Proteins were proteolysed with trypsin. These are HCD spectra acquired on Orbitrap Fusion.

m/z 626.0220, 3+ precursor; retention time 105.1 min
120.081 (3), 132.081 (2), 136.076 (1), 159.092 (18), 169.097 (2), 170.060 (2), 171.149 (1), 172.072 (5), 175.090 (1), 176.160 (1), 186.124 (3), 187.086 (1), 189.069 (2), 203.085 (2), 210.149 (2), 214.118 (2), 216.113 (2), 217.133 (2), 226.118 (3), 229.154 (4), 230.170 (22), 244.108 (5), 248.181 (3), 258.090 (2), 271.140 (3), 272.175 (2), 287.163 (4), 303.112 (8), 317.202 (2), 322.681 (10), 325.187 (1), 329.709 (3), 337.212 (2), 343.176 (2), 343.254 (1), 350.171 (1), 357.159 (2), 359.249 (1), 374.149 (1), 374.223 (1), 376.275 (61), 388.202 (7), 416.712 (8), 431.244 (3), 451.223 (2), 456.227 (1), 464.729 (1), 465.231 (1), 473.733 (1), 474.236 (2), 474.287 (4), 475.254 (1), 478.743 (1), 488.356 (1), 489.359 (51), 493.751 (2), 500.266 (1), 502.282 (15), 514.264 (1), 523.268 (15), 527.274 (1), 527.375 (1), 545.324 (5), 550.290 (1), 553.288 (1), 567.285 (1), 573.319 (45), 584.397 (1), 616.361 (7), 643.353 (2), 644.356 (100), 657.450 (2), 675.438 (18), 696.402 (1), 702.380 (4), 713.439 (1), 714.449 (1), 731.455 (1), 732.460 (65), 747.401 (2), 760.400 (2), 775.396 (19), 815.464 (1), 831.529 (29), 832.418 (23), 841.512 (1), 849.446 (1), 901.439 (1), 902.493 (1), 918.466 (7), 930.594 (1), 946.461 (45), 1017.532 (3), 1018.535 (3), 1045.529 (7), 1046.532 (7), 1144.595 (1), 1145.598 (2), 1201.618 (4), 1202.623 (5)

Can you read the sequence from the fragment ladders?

The neutral mass calculated from the precursor m/z 626.0220 and charge 3+ is 1875.044 Da.

y ladder, read from the C-terminal end, beginning with water plus a proton (19.018):
y1 376.275: +357.257 = K(+229.16)
y2 489.359: +113.084 = L/I
y3 675.438: +186.079 = W
y4 732.460: +57.022 = G
y5 831.529: +99.069 = V
y6 930.594: +99.065 = V
MH+ exceeds the last y ion by 945.46, corresponding to a stretch that the mass alone does not identify

With a proton (1.007) as the starting point, the b ladder from the N-terminus reads:
b1 317.202: +316.195 = S with the terminal +229.16
b2 374.223: +57.021 = G
b3 431.244: +57.021 = G
b4 502.282: +71.038 = A
b5 573.319: +71.037 = A
b6 644.356: +71.037 = A
b7 775.396: +131.040 = M
b8 832.418: +57.022 = G
b9 946.461: +114.043 = N
b10 1045.529: +99.068 = V
b11 1144.595: +99.066 = V
b12 1201.618: +57.023 = G
Subtracting water and the last b ion from MH+: 656.42 = a stretch that the mass alone does not identify

Peptide matched to the spectrum: [+229.1629]-SGGAAAMGNVVGWLK[+229.1629], computed mass 1875.044 Da. The ladders do not distinguish L from I.

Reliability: near certain, 99%
Fragment matches:
644.356 b6
732.460 y4
376.275 y1
489.359 y2
573.319 b5
946.461 b9
831.529 y5
832.418 b8
230.170 tag ion
775.396 b7
159.092 immonium W
675.438 y3
502.282 b4
303.112 int MGN
1046.532 b10 M+1
616.361 a6
1045.529 b10
918.466 a9
244.108 int GW
1202.623 b12 M+1
172.072 int GN
545.324 a5
474.287 a4
1201.618 b12
271.140 int GNV
431.244 b3
1018.535 a10 M+1
186.124 int NV-CO
329.709 y3-NH3^2
1017.532 a10
343.176 int VGW
317.202 b1
216.113 int GW-CO
214.118 int NV
747.401 a7
189.069 int MG
203.085 int AM
1145.598 b11 M+1
1144.595 b11
374.223 b2
374.149 int AMGN
930.594 y6
359.249 y1-NH3
175.090 int AM-CO
714.449 y4-H2O